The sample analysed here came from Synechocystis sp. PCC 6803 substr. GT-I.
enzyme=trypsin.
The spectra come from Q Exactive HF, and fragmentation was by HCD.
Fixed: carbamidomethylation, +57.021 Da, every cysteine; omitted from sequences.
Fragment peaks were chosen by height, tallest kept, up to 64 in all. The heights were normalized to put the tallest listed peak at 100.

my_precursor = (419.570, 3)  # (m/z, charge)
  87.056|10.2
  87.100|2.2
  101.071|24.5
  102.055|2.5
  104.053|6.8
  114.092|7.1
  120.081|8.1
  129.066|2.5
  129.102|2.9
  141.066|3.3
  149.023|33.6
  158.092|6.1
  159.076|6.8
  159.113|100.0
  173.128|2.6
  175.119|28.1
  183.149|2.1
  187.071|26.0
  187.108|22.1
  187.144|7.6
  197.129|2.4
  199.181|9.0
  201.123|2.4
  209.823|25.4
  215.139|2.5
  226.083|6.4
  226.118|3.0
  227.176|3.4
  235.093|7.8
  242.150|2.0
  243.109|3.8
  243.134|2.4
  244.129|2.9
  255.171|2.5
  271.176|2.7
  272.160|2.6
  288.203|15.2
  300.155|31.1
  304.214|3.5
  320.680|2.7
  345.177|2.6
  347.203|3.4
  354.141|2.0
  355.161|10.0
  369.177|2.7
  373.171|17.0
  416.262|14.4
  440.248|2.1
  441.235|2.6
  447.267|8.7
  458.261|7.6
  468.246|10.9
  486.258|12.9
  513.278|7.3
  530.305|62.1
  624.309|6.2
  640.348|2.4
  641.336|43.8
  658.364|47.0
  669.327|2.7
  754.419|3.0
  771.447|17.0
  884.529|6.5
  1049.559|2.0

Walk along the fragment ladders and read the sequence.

The uncharged mass of the precursor at m/z 419.570 (3+) is 1255.688 Da.

y series (read from the C-terminus; start 19.018, water plus a proton):
y1 175.119: +156.101 = R
y2 288.203: +113.084 = L/I
y3 416.262: +128.059 = Q
y4 530.305: +114.043 = N
y5 658.364: +128.059 = Q
y6 771.447: +113.083 = L/I
y7 884.529: +113.082 = L/I
Going from the last y ion to the whole peptide (MH+): 372.17 = perhaps W + W

The b series goes from the N-terminus, and its starting value is a proton (1.007):
b2 187.108: +186.101 = a gap that fits S + V (order open)
b3 244.129: +57.021 = G
b4 373.171: +129.042 = E
b5 486.258: +113.087 = L/I

These singly charged ions give only part of the sequence: [gap 186.101]GELLQNQLR. Any L could be I.

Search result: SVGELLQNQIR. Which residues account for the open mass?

Gap 186.101 -> SV (186.100)
Total: 1255.688 Da calculated, 1255.688 Da from the precursor.

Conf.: 0.99
Explained peaks: y(1)+ (175.119); y(2)+ (288.203); y(3)+ (416.262); y(4)+ (530.305); y(5)+ (658.364); y(6)+ (771.447); y(7)+ (884.529); b(2)+ (187.108); b(3)+ (244.129); b(4)+ (373.171); b(5)+ (486.258); y(1)-NH3+ (158.092); y(2)-NH3+ (271.176); y(4)-NH3+ (513.278); y(5)-NH3+ (641.336); y(6)-NH3+ (754.419); b(3)-H2O+ (226.118); b(4)-H2O+ (355.161); b(5)-H2O+ (468.246); a(2)+ (159.113); a(4)+ (345.177); a(5)+ (458.261); int(GE-CO) (159.076); int(GE) (187.071); int(LL-CO) (199.181); int(EL-CO) (215.139); int(LL) (227.176); int(LQ) (242.150); int(QN) (243.109); int(EL) (243.134); int(GEL) (300.155); N immonium (87.056); Q immonium (101.071); E immonium (102.055)